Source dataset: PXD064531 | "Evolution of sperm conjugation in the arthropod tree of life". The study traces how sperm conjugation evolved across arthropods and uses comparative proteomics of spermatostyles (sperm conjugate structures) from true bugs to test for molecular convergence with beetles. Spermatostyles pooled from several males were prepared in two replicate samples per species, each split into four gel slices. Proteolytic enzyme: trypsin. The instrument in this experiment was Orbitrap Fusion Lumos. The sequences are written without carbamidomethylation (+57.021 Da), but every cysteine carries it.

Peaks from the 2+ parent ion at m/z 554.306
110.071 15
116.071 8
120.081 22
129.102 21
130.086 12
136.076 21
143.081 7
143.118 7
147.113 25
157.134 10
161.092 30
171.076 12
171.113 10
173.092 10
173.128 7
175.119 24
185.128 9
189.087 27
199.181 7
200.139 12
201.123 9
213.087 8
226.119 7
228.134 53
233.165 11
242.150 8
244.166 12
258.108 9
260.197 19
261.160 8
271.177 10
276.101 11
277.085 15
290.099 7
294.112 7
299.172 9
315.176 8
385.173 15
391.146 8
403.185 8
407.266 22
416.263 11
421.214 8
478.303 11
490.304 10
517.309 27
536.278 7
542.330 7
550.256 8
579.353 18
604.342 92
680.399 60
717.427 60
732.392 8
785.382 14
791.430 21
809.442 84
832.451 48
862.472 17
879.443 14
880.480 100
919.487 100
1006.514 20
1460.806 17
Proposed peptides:
* GGLAETTAFLK, 99%
Theoretical neutral mass: 1106.5972 Da | Bond coverage: 8 of 10 | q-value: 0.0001
Identified fragments:
| m/z | ion |
|---|---|
| 120.081 | imm(F) |
| 129.102 | y1-H2O |
| 130.086 | y1-NH3 |
| 147.113 | y1 |
| 200.139 | a3 |
| 228.134 | b3 |
| 242.150 | GLA internal |
| 260.197 | y2 |
| 271.177 | a4 |
| 299.172 | b4 |
| 403.185 | AETT internal |
| 407.266 | y3 |
| 478.303 | y4 |
| 579.353 | y5 |
| 680.399 | y6 |
| 791.430 | y7-H2O |
| 809.442 | y7 |
| 862.472 | y8-H2O |
| 880.480 | y8 |